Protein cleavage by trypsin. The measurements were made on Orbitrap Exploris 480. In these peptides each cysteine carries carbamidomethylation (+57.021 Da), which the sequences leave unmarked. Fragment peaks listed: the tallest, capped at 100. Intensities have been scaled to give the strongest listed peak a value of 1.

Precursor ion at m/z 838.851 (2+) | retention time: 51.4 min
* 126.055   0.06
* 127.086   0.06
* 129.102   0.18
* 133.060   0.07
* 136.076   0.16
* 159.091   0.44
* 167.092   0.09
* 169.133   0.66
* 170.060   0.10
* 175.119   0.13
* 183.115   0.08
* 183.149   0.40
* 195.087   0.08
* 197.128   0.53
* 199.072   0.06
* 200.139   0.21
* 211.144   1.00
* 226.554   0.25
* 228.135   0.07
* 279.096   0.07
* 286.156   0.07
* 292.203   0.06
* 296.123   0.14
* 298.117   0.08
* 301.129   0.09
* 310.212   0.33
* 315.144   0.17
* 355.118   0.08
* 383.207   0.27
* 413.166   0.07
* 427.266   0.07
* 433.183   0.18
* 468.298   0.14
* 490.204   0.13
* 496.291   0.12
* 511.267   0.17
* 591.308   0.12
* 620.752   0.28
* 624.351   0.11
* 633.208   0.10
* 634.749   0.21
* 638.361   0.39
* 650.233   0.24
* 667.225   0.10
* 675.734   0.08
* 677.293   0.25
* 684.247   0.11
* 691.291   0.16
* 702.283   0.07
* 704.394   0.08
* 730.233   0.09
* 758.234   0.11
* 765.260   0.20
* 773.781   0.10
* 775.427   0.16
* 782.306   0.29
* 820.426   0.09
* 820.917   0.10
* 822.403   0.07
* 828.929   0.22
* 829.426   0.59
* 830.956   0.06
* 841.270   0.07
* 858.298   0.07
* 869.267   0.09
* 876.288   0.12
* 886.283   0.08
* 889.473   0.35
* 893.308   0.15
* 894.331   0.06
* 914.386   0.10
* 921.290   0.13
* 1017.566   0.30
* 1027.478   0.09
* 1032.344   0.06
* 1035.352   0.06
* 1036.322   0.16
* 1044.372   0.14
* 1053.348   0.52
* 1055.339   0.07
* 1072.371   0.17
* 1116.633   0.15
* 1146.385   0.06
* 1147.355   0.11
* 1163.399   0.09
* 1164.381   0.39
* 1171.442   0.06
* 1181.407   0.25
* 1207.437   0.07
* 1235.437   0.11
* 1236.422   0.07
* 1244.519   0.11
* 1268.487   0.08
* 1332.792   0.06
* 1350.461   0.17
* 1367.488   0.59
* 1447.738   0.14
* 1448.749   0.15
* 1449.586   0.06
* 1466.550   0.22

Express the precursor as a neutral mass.
Neutral mass = 2 × (m/z − 1.00728) = 1675.687 Da.

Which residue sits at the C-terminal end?
N (asparagine).

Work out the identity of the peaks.
133.06 y1 +N; 296.12 y2 +Y; 433.18 y3 +H; 490.20 y4 +G; 650.23 y5 +C; 765.26 y6 +D; 1053.35 y8 +CQ; 1181.41 y9 +Q; 1367.49 y10 +W; 684.25 y10^2+; 1466.55 y11 +V; 782.31 y12^2+ +P; 211.14 b2 +IP; 310.21 b3 +V; 496.29 b4 +W; 624.35 b5 +Q; 1244.52 b10; 691.29 b11^2+ +H; 279.10 y2-17; 633.21 y5-17; 876.29 y7-17; 1036.32 y8-17; 1163.40 y9-18; 1164.38 y9-17; 1350.46 y10-17; 675.73 y10-17^2+; 292.20 b3-18; 183.15 a2; 468.30 a4; 167.09 internal GH-28; 169.13 internal PV-28; 195.09 internal GH; 197.13 internal PV; 286.16 internal VW; 301.13 internal HY; 315.14 internal WQ; 355.12 internal CGH; 383.21 internal PVW; 511.27 internal PVWQ; 136.08 imm Y; 159.09 imm W

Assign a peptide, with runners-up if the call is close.
IPVWQCQDCGHYN (confidence 99%)